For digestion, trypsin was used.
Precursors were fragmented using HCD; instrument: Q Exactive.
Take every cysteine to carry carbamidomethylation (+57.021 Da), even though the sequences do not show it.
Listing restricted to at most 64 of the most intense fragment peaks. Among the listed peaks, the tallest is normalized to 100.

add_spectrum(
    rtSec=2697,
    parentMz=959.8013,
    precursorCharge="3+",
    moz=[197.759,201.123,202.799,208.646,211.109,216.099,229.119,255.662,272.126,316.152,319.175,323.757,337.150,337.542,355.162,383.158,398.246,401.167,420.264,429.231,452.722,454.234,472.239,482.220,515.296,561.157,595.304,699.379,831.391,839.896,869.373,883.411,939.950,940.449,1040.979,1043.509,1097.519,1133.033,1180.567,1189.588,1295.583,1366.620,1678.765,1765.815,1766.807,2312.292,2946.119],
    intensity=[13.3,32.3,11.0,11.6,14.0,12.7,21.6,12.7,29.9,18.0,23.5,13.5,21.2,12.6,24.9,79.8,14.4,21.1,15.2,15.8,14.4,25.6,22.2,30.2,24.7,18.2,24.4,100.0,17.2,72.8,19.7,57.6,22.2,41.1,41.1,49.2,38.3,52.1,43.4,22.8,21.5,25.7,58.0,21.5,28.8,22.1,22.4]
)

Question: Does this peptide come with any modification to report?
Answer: No, none.

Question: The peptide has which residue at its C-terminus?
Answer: That is arginine (R).

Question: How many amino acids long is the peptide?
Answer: Its length is 29 residues.

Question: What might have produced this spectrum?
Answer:
- EVGDVIALSDISPSGAADHSQEPSPVGSR | 0.99

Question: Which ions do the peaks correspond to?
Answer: 319.175 [y3]; 515.296 [y5]; 699.379 [y7]; 1043.509 [y10]; 1180.567 [y11]; 1295.583 [y12]; 1366.620 [y13]; 1678.765 [y17]; 839.896 [y17²⁺]; 1765.815 [y18]; 883.411 [y18²⁺]; 939.950 [y19²⁺]; 1040.979 [y21²⁺]; 1097.519 [y22²⁺]; 1133.033 [y23²⁺]; 1189.588 [y24²⁺]; 229.119 [b2]; 401.167 [b4]; 831.391 [y17-NH3²⁺]; 211.109 [b2-H2O]; 383.158 [b4-H2O]; 482.220 [b5-H2O]; 595.304 [b6-H2O]; 201.123 [a2]; 216.099 [internal SQ]; 272.126 [internal VGD]; 316.152 [internal LSD]; 337.150 [internal QEP-H2O]; 355.162 [internal QEP]; 429.231 [internal LSDI]; 940.449 [y19²⁺ isotope]; 1766.807 [y18 isotope]

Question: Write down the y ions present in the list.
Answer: y3, y5, y7, y10, y11, y12, y13, y17, y18, y19, y21, y22, y23 and y24.

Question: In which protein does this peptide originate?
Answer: Protein Aster-A (Gramd1a, Q8VEF1), residues 246 to 274.